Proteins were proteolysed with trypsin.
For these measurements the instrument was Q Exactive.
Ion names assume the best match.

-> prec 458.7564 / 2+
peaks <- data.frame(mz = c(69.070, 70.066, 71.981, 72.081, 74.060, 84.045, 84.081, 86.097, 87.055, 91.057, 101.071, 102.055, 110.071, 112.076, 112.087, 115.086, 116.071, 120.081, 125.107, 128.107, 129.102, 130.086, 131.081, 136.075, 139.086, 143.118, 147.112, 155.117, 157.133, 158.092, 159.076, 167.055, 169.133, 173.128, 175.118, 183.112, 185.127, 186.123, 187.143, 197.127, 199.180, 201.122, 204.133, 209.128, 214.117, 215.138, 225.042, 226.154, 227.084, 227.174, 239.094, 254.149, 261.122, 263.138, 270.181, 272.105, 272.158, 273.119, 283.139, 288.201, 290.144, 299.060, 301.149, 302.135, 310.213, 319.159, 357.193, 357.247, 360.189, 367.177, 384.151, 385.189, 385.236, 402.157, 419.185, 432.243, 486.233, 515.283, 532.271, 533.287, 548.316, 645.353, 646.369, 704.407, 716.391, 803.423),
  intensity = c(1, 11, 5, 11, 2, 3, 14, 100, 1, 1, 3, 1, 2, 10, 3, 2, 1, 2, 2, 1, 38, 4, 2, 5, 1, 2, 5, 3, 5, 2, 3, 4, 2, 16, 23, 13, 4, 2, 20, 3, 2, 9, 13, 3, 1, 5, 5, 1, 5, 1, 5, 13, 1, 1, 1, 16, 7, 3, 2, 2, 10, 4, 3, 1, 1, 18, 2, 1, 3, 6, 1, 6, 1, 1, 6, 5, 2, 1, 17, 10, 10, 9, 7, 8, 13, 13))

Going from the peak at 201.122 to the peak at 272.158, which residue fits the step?
They sit 71.036 apart, and that matches alanine (A) (residue mass 71.037).

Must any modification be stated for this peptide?
No, none to report.

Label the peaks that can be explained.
[(84.045, "imm(E-H2O)"), (86.097, "imm(L/I)"), (102.055, "imm(E)"), (112.087, "imm(R-NH3)"), (131.081, "internal SA-CO"), (157.133, "internal AL-CO"), (158.092, "y1-NH3"), (159.076, "internal SA"), (173.128, "a2"), (175.118, "y1"), (183.112, "b2-H2O"), (185.127, "internal AL"), (199.180, "internal LL-CO"), (201.122, "b2"), (227.174, "internal LL"), (254.149, "b3-H2O"), (272.158, "b3"), (273.119, "y2-NH3"), (290.144, "y2"), (402.157, "y3-NH3"), (419.185, "y3"), (532.271, "y4"), (645.353, "y5"), (716.391, "y6"), (803.423, "y7")]

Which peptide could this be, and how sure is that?
LSALLEDR - 0.99

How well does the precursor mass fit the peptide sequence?
A theoretical m/z of 458.7585 puts the error at -4.7 ppm.

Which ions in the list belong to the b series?
b2 and b3.

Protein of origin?
histidine kinase (NITMOv2_0515, A0A0K2G7L0), residues 64 to 71.